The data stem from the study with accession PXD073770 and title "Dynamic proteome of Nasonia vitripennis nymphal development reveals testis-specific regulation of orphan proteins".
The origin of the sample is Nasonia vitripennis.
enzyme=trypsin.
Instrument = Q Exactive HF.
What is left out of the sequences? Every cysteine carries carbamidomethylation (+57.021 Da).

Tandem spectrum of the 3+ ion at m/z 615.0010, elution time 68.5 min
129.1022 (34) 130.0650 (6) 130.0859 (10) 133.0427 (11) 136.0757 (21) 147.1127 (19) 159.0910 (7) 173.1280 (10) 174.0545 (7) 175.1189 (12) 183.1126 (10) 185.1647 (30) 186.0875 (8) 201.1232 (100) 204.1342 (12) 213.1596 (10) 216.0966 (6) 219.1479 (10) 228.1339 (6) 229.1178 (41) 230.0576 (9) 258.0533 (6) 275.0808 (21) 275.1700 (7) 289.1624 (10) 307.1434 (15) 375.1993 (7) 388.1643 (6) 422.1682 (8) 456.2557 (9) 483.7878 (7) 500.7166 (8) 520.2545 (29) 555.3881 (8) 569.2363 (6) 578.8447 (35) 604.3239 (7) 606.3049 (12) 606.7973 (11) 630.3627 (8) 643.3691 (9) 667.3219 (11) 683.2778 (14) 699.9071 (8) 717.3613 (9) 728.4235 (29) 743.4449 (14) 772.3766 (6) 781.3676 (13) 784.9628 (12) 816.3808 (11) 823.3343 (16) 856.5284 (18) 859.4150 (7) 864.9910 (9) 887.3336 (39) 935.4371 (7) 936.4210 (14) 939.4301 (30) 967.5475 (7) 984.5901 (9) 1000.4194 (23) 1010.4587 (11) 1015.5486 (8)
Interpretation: CNLGLEPPRVVVSFAGK
Est. probability: 0.99
Mods: only the fixed ones
Error: -0.6 ppm
Matched intensity: 24%
Cleavages seen: 8 of 16
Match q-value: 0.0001
From protein: Transferrin (A0A7M7QMN1)
Location: 639-655
Protein's organism: Nasonia vitripennis
Residues whose order the peaks leave open: C1-N2, P7-F14
Ions assigned:
y(1) 147.11
y(2) 204.13
y(3) 275.17
y(11) 2+ 578.84
y(12) 2+ 643.37
y(13) 2+ 699.91
y(14) 2+ 728.42
y(15) 2+ 784.96
b(2) 275.08
b(3) 388.16
y(1)-H2O 129.10
y(1)-NH3 130.09
b(2)-NH3 258.05
a(1) 133.04
Probable co-eluting peptide: DILGM[Oxidation]NFDCK [z=2] - b(2) 229.12, y(2) 307.14, y(3) 422.17, y(4) 569.24, y(5) 683.28, y(7) 887.33, y(8) 1000.42